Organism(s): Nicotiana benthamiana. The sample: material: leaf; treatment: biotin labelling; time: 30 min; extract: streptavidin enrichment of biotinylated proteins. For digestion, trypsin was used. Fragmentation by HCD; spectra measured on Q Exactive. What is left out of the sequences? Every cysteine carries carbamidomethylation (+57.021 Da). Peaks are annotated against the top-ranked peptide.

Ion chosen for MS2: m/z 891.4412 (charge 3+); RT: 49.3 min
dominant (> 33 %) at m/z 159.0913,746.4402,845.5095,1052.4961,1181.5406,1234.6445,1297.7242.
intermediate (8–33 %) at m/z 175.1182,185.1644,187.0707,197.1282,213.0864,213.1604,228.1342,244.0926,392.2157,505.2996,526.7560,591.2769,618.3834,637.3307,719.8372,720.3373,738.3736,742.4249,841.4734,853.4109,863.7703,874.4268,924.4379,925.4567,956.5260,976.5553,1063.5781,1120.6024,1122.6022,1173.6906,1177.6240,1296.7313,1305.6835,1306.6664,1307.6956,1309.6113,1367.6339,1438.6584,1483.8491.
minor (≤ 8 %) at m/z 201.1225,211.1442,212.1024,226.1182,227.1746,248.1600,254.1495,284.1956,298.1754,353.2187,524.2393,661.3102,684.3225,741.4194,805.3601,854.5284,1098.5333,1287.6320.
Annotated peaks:
159.0913,immonium W
187.0707,b2
201.1225,int. VT
227.1746,int. IL
228.1342,int. VGA
248.1600,y2
284.1956,int. ILG
392.2157,y4
505.2996,y5
524.2393,b5
526.7560,b10²⁺
591.2769,b11²⁺
618.3834,y6
637.3307,b6
684.3225,b12²⁺
719.8372,b13²⁺
720.3373,b13²⁺ M+1
738.3736,b7
746.4402,y8
805.3601,b16²⁺
845.5095,y9
853.4109,b8
924.4379,b9
976.5553,y10
1052.4961,b10
1063.5781,y11
1120.6024,y12
1177.6240,y13
1181.5406,b11
1234.6445,y14
1305.6835,y15
1367.6339,b12
1438.6584,b13
Match: DAVTHLTDAQEWAGGGSMVGAILGSTK
Posterior probability: 99%
Mods: none
Calculated monoisotopic mass: 2671.2912 Da
Precursor mass error: +4.0 ppm
Residues whose order the peaks leave open: D1-A2, V3-H5, G20-A21, G24-S25, T26-K27